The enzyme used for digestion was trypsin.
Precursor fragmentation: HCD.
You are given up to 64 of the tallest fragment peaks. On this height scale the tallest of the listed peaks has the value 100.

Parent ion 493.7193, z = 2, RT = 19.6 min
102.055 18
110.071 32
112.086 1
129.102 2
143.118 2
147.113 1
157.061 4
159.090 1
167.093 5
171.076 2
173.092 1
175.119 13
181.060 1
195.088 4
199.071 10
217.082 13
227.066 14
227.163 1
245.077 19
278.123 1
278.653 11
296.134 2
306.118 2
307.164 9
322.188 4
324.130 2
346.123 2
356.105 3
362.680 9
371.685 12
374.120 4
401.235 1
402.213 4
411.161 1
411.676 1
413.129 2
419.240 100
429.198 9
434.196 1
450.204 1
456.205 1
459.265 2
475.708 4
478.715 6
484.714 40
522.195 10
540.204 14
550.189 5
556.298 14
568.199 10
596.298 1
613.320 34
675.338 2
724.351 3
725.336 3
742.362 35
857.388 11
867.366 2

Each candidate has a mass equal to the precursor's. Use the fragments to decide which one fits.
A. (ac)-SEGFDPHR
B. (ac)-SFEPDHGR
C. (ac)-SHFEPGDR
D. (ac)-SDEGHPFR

Answer: D

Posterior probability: 0.99
What each peak is: 102.06 -> a1; 110.07 -> immonium H; 112.09 -> immonium R-17; 167.09 -> int. GH-28; 175.12 -> y1; 195.09 -> int. GH; 217.08 -> a2; 227.07 -> b2-18; 245.08 -> b2; 278.65 -> y4^2; 306.12 -> int. EGH-18; 307.16 -> y5^2; 322.19 -> y2; 324.13 -> int. EGH; 346.12 -> a3; 356.11 -> b3-18; 362.68 -> y6-18^2; 371.69 -> y6^2; 374.12 -> b3; 402.21 -> y3-17; 413.13 -> b4-18; 419.24 -> y3; 429.20 -> y7^2; 484.71 -> prec-18^2; 540.20 -> a5; 550.19 -> b5-18; 556.30 -> y4; 568.20 -> b5; 596.30 -> y5-17; 613.32 -> y5; 724.35 -> y6-18; 725.34 -> y6-17; 742.36 -> y6; 857.39 -> y7